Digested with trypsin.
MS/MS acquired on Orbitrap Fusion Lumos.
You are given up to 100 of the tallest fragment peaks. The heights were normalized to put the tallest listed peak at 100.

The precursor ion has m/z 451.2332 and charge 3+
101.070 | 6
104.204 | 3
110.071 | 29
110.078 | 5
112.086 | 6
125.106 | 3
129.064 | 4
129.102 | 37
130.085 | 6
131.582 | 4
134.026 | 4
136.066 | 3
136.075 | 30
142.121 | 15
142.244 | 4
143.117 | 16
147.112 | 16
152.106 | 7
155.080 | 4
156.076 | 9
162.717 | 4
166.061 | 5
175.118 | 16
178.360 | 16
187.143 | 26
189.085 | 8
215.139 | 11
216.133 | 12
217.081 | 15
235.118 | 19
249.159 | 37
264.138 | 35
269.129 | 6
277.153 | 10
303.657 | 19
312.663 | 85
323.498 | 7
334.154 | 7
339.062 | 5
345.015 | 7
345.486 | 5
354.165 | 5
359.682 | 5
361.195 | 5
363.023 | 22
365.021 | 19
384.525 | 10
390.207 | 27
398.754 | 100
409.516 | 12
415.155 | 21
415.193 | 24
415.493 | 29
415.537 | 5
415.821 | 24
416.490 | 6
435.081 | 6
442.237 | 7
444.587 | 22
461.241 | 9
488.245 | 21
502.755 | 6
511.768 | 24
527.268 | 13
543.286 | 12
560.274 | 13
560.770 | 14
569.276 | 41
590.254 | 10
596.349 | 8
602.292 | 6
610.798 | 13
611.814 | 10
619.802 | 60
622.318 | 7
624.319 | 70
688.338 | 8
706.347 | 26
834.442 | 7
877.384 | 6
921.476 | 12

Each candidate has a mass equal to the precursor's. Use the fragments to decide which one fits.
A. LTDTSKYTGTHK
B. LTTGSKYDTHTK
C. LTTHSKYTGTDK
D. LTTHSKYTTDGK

Choice A, LTDTSKYTGTHK.

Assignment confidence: 0.99
Marked peaks: {"y11 2+": 619.802, "y10 2+": 569.276, "y1-H2O": 129.102, "Imm-Y": 136.075, "Imm-H": 110.071, "y6": 706.347, "a2": 187.143, "y9 2+": 511.768, "y1": 147.112, "y10-NH3 2+": 560.770, "y10-H2O 2+": 560.274, "y11-H2O 2+": 610.798, "y8": 921.476, "y5": 543.286, "b2": 215.139, "y8 2+": 461.241, "y6-H2O": 688.338, "y4": 442.237, "y7": 834.442, "y1-NH3": 130.085, "y9-H2O 2+": 502.755}